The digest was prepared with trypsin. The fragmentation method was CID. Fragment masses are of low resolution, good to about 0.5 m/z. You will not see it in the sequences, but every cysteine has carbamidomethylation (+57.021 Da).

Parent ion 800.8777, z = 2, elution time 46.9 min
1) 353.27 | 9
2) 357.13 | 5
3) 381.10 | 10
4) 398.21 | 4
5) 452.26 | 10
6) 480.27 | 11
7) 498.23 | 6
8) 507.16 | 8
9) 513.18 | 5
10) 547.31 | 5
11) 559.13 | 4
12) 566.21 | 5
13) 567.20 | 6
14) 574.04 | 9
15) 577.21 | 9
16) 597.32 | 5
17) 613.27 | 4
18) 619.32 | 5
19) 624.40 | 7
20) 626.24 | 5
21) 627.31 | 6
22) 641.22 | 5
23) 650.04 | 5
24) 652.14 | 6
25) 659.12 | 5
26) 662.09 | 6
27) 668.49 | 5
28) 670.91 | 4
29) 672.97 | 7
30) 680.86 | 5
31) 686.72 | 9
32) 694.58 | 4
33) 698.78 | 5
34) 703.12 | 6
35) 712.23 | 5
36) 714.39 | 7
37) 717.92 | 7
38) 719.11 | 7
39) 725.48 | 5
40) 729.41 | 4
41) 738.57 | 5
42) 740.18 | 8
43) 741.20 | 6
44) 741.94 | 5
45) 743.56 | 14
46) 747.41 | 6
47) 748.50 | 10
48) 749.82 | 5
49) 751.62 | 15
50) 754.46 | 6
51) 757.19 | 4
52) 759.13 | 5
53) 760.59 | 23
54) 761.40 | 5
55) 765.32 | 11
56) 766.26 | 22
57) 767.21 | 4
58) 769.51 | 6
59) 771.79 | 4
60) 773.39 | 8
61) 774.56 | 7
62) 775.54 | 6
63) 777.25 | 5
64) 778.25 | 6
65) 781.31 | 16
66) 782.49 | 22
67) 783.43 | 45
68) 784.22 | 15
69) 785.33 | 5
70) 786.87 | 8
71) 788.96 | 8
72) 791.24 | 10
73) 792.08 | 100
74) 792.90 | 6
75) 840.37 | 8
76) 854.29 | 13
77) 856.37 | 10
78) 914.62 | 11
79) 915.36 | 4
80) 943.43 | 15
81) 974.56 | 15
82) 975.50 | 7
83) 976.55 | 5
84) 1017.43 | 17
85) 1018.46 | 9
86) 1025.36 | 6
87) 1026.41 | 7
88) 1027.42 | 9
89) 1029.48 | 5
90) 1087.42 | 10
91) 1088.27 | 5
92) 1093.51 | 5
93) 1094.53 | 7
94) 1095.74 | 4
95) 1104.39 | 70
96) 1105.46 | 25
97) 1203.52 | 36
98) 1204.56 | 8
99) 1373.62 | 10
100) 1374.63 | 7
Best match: QVGLVSYNYEEDGK 0.99
PTMs: none; Precursor mass error: -0.5 ppm; Share of listed intensity explained: 35%; Bond coverage: 6 of 13; Residues whose order the peaks leave open: Q1-V2, G3-L4, N8-Y9, E10-K14
Annotated peaks: 381.10 is b4-NH3+, 398.21 is b4+, 480.27 is b5-NH3+, 577.21 is y5+, 729.41 is b7-H2O+, 747.41 is b7+, 792.08 is p-H2O++, 854.29 is y7+, 1017.43 is y8+, 1018.46 is y8+ isotope, 1087.42 is y9-NH3+, 1088.27 is y9-NH3+ isotope, 1104.39 is y9+, 1105.46 is y9+ isotope, 1203.52 is y10+, 1204.56 is y10+ isotope, 1373.62 is y12+, 1374.63 is y12+ isotope